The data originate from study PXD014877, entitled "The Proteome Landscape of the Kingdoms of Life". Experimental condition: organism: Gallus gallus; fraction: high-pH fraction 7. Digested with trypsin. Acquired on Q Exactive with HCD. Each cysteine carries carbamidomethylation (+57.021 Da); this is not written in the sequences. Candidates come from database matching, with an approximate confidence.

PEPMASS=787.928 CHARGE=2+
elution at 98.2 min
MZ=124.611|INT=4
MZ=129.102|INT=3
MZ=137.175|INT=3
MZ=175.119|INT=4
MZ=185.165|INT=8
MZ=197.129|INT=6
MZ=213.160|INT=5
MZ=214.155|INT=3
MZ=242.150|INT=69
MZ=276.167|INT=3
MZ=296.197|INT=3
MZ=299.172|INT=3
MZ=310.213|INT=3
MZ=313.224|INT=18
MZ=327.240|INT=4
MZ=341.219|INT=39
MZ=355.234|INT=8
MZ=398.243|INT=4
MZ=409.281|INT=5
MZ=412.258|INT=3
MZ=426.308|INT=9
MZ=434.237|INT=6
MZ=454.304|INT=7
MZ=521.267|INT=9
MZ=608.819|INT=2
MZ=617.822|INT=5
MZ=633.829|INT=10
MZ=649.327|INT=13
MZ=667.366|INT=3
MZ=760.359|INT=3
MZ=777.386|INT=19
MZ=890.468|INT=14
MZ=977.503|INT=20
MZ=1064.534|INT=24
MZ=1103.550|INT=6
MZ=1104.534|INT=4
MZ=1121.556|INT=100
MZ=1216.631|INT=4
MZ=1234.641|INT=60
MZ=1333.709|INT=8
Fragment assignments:
175.119  y1
185.165  int. LV-28
213.160  int. LV
214.155  a3
242.150  b3
276.167  y2
313.224  a4
341.219  b4
426.308  a5
434.237  y4
454.304  b5
521.267  y5
608.819  y12-18^2
617.822  y12^2
649.327  y6
760.359  y7-17
777.386  y7
890.468  y8
977.503  y9
1064.534  y10
1103.550  y11-18
1104.534  y11-17
1121.556  y11
1216.631  y12-18
1234.641  y12
1333.709  y13
Ranked matches:
#1 GALVLGSSLQQSGTTR - 99%
Modifications: none
Formula: C65H115N21O24
Matched intensity: 88%
Bond coverage: 12 of 15
Source protein: glycogenin glucosyltransferase (GYG1, A0A8V0X182)
Residues: 84-99
Protein's organism: Gallus gallus
Residues whose order the peaks leave open: G1-L3, G13-T14